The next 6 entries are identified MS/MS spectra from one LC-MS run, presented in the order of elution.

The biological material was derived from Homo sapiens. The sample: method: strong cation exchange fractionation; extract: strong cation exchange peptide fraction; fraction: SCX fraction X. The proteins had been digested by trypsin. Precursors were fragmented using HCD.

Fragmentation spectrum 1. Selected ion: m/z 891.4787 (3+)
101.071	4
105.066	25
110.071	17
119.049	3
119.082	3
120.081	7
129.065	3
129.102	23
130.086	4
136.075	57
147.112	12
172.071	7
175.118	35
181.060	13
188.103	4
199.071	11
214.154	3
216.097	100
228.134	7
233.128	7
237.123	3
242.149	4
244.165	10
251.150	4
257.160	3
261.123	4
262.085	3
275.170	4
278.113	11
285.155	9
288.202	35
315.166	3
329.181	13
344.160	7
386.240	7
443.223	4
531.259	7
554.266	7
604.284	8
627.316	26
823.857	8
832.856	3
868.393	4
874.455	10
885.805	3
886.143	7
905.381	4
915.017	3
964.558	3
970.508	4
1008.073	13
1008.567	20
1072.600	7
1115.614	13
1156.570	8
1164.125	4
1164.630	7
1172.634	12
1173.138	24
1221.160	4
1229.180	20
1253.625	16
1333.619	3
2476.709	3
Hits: {"SQLNSQSVEITKLQTEKQELLQK": "90%"}
Matched intensity: 43%
Organism: Homo sapiens
Neutral mass: 2671.414 Da
Annotation:
147.112  y1
275.170  y2
915.017  y15++
964.558  y16++
1008.073  y17++
1115.614  y19++
1172.634  y20++
1229.180  y21++
216.097  b2
329.181  b3
443.223  b4
129.102  y1-H2O
130.086  y1-NH3
257.160  y2-H2O
1164.125  y20-NH3++
199.071  b2-NH3
188.103  a2
885.805  precursor-NH3+++
315.166  LNS internal
101.071  immonium Q
886.143  precursor-NH3+++ isotope
1008.567  y17++ isotope
1164.630  y20-NH3++ isotope
1173.138  y20++ isotope

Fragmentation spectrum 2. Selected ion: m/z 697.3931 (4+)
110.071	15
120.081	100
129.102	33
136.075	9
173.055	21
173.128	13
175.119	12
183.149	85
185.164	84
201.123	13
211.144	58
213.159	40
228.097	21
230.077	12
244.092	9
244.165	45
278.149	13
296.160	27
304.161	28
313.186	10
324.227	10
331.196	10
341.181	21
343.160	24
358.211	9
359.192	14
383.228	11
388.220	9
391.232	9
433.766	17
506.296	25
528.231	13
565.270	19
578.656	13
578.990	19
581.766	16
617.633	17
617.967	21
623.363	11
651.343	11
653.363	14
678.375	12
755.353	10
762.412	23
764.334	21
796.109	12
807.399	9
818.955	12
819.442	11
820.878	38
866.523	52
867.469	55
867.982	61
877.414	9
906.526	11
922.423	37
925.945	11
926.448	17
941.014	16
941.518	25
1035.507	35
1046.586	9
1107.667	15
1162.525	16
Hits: {"VISTPPTPIFPISDDVGAIPIKHFPK": "90%"}
Matched intensity: 48%
Organism: Homo sapiens
Neutral mass: 2785.543 Da
Annotation:
244.165  y2
391.232  y3
866.523  y7
433.766  y7++
1107.667  y10
762.412  y14++
818.955  y15++
578.656  y16+++
941.014  y17++
796.109  y22+++
213.159  b2
906.526  b9
129.102  y1-H2O
383.228  b4-H2O
678.375  b7-H2O
185.164  a2
278.149  TPP-H2O internal
296.160  TPP internal
324.227  IPI internal
343.160  DVGA internal
358.211  PIF internal
506.296  PPTPI internal
528.231  PISDD internal
623.363  PIKHF internal
653.363  PPTPIF internal
110.071  immonium H
120.081  immonium F
578.990  y16+++ isotope
941.518  y17++ isotope

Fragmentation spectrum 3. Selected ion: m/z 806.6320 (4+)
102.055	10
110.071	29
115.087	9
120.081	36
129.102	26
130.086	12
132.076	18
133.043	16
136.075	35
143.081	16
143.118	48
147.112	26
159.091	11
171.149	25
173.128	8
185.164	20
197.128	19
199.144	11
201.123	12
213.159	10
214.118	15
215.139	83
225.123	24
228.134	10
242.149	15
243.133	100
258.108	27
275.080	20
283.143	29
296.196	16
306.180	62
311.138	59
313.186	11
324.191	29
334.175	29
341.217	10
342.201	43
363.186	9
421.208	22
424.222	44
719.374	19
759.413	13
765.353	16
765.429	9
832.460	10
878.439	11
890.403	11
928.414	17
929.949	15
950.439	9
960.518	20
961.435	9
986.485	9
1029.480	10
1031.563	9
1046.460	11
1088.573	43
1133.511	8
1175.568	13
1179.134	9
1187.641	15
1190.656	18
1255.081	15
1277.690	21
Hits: {"ELVVNC(+57.02)C(+57.02)TEFIHLISSEANEIC(+57.02)NKSEK": "90%"}
Matched intensity: 40%
Organism: Homo sapiens
Neutral mass: 3222.499 Da
Annotation:
147.112  y1
363.186  y3
765.353  y6
878.439  y7
929.949  y16++
986.485  y17++
1255.081  y21++
890.403  y22+++
928.414  y23+++
961.435  y24+++
243.133  b2
342.201  b3
129.102  y1-H2O
130.086  y1-NH3
225.123  b2-H2O
324.191  b3-H2O
102.055  a1
215.139  a2
313.186  VVN internal
110.071  immonium H
120.081  immonium F
133.043  immonium C(cam)

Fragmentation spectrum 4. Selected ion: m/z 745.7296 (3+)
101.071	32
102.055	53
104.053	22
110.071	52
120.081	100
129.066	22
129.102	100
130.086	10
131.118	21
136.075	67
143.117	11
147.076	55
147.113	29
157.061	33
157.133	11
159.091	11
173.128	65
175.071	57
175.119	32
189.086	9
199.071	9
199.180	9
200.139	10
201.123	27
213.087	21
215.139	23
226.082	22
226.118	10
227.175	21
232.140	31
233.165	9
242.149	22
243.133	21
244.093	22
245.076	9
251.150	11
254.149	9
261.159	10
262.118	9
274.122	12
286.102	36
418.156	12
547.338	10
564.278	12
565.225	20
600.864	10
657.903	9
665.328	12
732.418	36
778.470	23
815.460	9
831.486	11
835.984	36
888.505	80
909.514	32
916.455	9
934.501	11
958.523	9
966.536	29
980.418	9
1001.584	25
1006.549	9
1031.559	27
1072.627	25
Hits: {"SSENFDELLKALGVNAMLRK": "99%"}
Matched intensity: 63%
Organism: Homo sapiens
Neutral mass: 2234.167 Da
Annotation:
147.113  y1
547.338  y4
732.418  y6
831.486  y7
888.505  y8
1001.584  y9
1072.627  y10
600.864  y11++
778.470  y14++
835.984  y15++
909.514  y16++
966.536  y17++
175.071  b2
418.156  b4
565.225  b5
129.102  y1-H2O
130.086  y1-NH3
200.139  y3-NH3++
157.061  b2-H2O
286.102  b3-H2O
147.076  a2
199.180  LL-CO internal
215.139  EL-CO internal
226.082  EN-H2O internal
227.175  LL internal
242.149  ALG internal
243.133  EL internal
244.093  EN internal
245.076  DE internal
262.118  NF internal
102.055  immonium E
104.053  immonium M
120.081  immonium F

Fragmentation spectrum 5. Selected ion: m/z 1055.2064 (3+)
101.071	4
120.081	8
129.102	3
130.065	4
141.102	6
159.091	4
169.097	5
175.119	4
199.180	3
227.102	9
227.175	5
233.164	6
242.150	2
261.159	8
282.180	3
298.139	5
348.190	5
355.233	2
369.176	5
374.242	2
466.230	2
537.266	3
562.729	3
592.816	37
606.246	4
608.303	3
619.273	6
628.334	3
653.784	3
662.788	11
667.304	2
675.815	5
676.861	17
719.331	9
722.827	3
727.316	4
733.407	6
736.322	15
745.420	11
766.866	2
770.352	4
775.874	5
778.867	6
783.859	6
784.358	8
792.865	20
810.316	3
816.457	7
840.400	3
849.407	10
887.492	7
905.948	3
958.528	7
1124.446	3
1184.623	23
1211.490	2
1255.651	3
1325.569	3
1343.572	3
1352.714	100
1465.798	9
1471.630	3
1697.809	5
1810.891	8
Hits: {"FLSPEQHAC(+57.02)SWQLLLPAPEAAAGSELALR at M+1": "90%"}
Matched intensity: 83%
Organism: Homo sapiens
Neutral mass: 3162.597 Da (M+1 peak)
Annotation:
175.119  y1
745.420  y7
816.457  y8
887.492  y9
958.528  y10
1184.623  y12
592.816  y12++
1255.651  y13
628.334  y13++
1352.714  y14
676.861  y14++
1465.798  y15
733.407  y15++
261.159  b2
348.190  b3
1343.572  b11
1471.630  b12
736.322  b12++
792.865  b13++
1697.809  b14
849.407  b14++
1810.891  b15
905.948  b15++
1325.569  b11-H2O
727.316  b12-H2O++
783.859  b13-H2O++
784.358  b13-NH3++
840.400  b14-H2O++
233.164  a2
141.102  PA-CO internal
169.097  PA internal
199.180  LL-CO internal
227.102  PE internal
227.175  LL internal
242.150  QL internal
282.180  LPA internal
298.139  APE internal
355.233  QLL internal
369.176  APEA internal
466.230  PAPEA internal
537.266  PAPEAA internal
101.071  immonium Q
120.081  immonium F
159.091  immonium W

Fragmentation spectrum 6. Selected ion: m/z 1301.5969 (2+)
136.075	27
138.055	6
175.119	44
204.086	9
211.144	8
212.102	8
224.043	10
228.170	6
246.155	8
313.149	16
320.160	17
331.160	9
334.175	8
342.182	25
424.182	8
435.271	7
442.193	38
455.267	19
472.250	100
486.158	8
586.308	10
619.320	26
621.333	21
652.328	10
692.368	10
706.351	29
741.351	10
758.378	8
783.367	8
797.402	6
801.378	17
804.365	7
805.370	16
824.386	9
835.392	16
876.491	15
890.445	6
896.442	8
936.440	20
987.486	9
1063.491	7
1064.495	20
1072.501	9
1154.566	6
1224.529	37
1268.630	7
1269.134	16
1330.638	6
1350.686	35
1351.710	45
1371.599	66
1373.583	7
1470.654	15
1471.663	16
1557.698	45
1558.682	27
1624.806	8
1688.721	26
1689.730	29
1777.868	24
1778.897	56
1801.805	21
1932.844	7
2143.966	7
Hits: {"GTATEPLMLMSVFC(+57.02)QTESFPAER": "99%"}
Matched intensity: 55%
Organism: Homo sapiens
Neutral mass: 2601.179 Da
Annotation:
175.119  y1
472.250  y4
619.320  y5
706.351  y6
835.392  y7
936.440  y8
1064.495  y9
1224.529  y10
1371.599  y11
1470.654  y12
1557.698  y13
1801.805  y15
1932.844  y16
331.160  b4
801.378  b8
1063.491  y18-NH3++
212.102  b3-H2O
313.149  b4-H2O
442.193  b5-H2O
652.328  b7-H2O
783.367  b8-H2O
211.144  PL internal
334.175  SVF internal
342.182  PLM internal
455.267  PLML internal
586.308  PLMLM internal
1471.663  y12 isotope